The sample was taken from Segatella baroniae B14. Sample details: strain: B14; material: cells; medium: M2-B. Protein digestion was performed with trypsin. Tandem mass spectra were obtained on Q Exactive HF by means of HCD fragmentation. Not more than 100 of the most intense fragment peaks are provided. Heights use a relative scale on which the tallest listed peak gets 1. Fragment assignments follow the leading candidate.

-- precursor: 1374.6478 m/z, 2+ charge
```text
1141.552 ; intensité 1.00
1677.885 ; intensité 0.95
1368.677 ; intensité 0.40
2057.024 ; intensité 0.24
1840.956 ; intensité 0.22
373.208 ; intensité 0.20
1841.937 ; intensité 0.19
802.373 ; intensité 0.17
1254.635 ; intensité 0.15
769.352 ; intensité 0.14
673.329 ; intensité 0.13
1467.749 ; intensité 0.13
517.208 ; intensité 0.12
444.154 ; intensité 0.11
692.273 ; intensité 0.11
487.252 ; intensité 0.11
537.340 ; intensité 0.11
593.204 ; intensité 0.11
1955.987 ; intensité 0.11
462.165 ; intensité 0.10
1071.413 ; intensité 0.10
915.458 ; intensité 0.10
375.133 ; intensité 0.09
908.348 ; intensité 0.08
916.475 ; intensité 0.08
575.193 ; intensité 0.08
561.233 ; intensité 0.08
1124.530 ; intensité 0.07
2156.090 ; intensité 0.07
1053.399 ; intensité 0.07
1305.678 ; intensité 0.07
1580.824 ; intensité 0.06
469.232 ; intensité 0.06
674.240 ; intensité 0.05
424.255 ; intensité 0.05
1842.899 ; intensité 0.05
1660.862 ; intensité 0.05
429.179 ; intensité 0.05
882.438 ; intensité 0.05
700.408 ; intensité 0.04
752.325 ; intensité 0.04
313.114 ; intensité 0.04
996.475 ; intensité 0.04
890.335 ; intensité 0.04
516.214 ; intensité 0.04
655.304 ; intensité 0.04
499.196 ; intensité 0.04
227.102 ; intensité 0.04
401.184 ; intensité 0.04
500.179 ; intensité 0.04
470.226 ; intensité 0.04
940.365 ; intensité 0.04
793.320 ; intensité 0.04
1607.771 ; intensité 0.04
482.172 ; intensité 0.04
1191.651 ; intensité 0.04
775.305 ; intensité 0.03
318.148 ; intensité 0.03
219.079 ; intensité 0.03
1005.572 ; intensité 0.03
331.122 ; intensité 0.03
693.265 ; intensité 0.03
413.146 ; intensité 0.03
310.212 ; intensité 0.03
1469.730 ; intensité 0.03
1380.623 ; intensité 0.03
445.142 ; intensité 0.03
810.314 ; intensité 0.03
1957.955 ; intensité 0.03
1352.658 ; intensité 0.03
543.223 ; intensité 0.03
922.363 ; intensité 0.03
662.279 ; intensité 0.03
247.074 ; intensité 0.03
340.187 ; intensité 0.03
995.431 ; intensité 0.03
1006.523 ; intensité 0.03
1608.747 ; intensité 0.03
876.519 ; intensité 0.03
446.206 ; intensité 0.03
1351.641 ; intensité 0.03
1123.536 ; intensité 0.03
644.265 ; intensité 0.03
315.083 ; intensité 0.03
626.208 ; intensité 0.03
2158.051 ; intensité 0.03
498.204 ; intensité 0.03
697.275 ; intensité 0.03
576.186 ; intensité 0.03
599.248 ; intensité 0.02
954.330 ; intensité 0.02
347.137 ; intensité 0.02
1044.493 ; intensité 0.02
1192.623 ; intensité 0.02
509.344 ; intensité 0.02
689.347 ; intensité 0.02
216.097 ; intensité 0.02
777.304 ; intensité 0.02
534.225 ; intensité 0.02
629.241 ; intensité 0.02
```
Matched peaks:
int(QS) 216.097
a2 219.079
int(PE) 227.102
b2 247.074
int(PLV) 310.212
int(DQS-H2O) 313.114
int(SMV) 318.148
int(DQS) 331.122
int(IPE) 340.187
a3 347.137
y3 373.208
b3 375.133
int(PLVN) 424.255
b4-H2O 444.154
b4-NH3 445.142
int(QSMV) 446.206
b4 462.165
int(PEIE) 469.232
y4-NH3 470.226
y4 487.252
int(PLVNI) 537.340
b5-H2O 575.193
b5 593.204
int(PEIEW) 655.304
y5 673.329
b6 692.273
int(PEIEWN) 769.352
b7-H2O 775.305
b7 793.320
y6 802.373
b8-H2O 890.335
b8 908.348
y7 915.458
y8 1044.493
b9-H2O 1053.399
b9 1071.413
y9-H2O 1123.536
y9-NH3 1124.530
y9 1141.552
y10 1254.635
y11-NH3 1351.641
y11 1368.677
b12 1380.623
y12 1467.749
y13 1580.824
y14-NH3 1660.862
y14 1677.885
y15 1840.956
y16 1955.987
y17 2057.024
y18 2156.090
Proposed peptides: {"MDQSMVTDYPLVNIPEIEWNPEK": "99%"}
Modified residues: none
Calculated mass: 2747.2823 Da
Mass error: -0.4 ppm
Bonds covered: 19 of 22
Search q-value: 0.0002